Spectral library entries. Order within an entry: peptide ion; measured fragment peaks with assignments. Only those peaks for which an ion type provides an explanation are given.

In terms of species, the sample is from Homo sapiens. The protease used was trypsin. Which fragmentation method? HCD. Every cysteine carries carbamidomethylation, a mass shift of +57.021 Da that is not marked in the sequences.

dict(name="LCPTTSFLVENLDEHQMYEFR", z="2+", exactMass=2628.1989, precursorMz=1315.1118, mz_values=[110.0721, 133.0436, 171.1136, 175.1200, 181.0979, 199.1090, 246.1284, 274.1234, 282.1461, 300.1567, 318.1467, 322.1891, 336.1569, 341.1311, 348.1931, 359.1403, 387.1892, 449.2422, 451.2313, 534.2578, 614.2963, 647.3448, 745.3369, 789.3622, 807.3771, 873.3973, 1010.4571, 1121.4813, 1139.4994, 1178.5590, 1254.5255, 1367.6118, 1464.6226, 1481.6532, 1592.6760, 1593.6785, 1610.6970, 1709.7666, 1822.8478, 1969.9292], intensity_values=[10, 10, 19, 25, 39, 30, 20, 74, 76, 22, 13, 76, 13, 10, 18, 15, 20, 15, 33, 27, 32, 37, 53, 17, 10, 39, 86, 17, 100, 20, 60, 31, 9, 52, 11, 12, 69, 42, 24, 14], ann=["Imm-H", "Imm-C(cam)", "int. PT-CO", "y_1", "int. PT-H2O", "int. PT", "a_2", "b_2", "int. PTT-H2O", "int. PTT", "int. TSF-H2O", "y_2", "int. TSF", "int. CPT-H2O", "int. SFL", "int. CPT", "int. PTTS", "int. TSFL", "y_3", "int. PTTSF", "y_4", "int. PTTSFL", "y_5", "b_7-H2O", "b_7", "y_6", "y_7", "y_8-H2O", "y_8", "y_19²⁺", "y_9", "y_10", "y_11-NH3", "y_11", "y_12-H2O", "y_12-NH3", "y_12", "y_13", "y_14", "y_15"])
Estimated confidence: very high, 99%